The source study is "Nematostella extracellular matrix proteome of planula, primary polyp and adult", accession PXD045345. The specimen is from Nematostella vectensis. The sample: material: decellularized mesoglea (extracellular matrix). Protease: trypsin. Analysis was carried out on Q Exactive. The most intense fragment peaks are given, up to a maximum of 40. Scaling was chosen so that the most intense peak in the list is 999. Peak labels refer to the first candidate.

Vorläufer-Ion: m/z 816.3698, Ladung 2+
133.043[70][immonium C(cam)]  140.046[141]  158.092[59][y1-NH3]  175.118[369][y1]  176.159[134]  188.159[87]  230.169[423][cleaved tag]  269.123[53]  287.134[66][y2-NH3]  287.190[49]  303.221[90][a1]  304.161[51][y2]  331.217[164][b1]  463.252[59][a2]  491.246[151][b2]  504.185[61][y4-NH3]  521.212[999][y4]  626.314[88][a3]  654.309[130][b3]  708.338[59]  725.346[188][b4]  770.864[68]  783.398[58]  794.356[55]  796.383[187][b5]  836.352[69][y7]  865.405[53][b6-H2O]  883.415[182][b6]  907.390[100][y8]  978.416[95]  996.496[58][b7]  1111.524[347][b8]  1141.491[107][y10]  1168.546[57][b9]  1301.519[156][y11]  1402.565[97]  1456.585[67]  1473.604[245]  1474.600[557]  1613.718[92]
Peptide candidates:
1. [+229.1629]-TC[+57.0215]YAASLDGC[+57.0215]ER: near certain
Matched intensity: 70%
Cleavages seen: 11 of 11
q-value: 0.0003
Order taken from the database: none